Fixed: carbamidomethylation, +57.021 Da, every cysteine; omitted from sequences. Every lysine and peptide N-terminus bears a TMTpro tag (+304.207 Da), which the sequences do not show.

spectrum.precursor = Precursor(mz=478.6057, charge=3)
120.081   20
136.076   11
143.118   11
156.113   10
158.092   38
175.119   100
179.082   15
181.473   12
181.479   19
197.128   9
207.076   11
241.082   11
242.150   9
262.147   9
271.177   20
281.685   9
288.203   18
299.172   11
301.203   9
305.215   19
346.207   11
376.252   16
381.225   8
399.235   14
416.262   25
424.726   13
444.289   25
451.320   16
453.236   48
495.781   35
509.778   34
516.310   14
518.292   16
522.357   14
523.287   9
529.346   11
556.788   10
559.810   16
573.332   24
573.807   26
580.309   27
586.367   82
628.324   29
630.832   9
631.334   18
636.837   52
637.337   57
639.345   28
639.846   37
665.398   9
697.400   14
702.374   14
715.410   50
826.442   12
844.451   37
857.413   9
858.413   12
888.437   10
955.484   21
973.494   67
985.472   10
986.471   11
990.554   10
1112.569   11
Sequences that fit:
1. REEEGLQLR: low, 50%
2. REEEGIQLR: low, 50%
I/L variants: identical fragment masses.
Fragment matches for the leading candidate: 158.092: y1-17 | 175.119: y1 | 242.150: internal LQ | 271.177: y2-17 | 288.203: y2 | 299.172: internal GLQ | 305.215: tag ion | 399.235: y3-17 | 416.262: y3 | 424.726: b4(2+) | 453.236: b5(2+) | 509.778: b6(2+) | 529.346: y4 | 573.332: b2-17 | 573.807: b7(2+) | 586.367: y5 | 697.400: y6-18 | 702.374: b3-17 | 715.410: y6 | 826.442: y7-18 | 844.451: y7 | 888.437: b5-17 | 955.484: y8-18 | 973.494: y8

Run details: The study covers Homo sapiens and Mus musculus. Conditions of this sample: run type: fraction series; material: hippocampus; tmt channels: wild type and Crbn knockout mice (4 each); fraction: 10. Proteins were proteolysed with trypsin. Recorded with HCD fragmentation (instrument: Orbitrap Eclipse).